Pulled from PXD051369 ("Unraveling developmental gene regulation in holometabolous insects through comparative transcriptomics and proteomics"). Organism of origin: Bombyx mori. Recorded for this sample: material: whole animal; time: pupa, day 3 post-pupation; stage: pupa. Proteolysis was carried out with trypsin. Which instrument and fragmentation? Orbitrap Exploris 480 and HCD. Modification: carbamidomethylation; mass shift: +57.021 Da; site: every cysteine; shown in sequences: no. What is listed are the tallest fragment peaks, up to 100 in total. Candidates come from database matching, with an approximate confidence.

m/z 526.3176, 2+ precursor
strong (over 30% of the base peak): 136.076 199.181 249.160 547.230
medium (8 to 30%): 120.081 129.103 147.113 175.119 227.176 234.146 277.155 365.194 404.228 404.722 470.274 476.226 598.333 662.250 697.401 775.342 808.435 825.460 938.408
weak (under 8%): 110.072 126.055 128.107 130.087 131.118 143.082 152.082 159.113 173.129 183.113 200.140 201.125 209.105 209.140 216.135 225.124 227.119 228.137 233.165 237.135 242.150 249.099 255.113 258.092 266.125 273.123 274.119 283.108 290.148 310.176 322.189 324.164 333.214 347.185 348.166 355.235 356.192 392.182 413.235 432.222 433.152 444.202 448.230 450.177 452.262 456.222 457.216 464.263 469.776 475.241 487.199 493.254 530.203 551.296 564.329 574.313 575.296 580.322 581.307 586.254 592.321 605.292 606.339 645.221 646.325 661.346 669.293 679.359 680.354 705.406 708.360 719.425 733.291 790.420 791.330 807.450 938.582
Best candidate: LLQVQHVSK
Assignment confidence: about even
Could also be: ILQVQHVSK (about even)
These differ only by I and L, which have the same mass.
Precursor neutral mass: 1050.621 Da
Ions assigned, assuming the first: H immonium at 110.072, y1-18 at 129.103, y1-17 at 130.087, y1 at 147.113, a2 at 199.181, y2-18 at 216.135, b2 at 227.176, y2 at 234.146, y3 at 333.214, b3 at 355.235, internal QVQ at 356.192, internal VQH at 365.194, y7-18^2 at 404.228, y7-17^2 at 404.722, y7^2 at 413.235, y4-18 at 452.262, internal VQHV at 464.263, y8^2 at 469.776, y4 at 470.274, internal QVQH at 493.254, y5-18 at 580.322, y5-17 at 581.307, y5 at 598.333, y6 at 697.401, b6 at 719.425, y7-18 at 807.450, y7-17 at 808.435, y7 at 825.460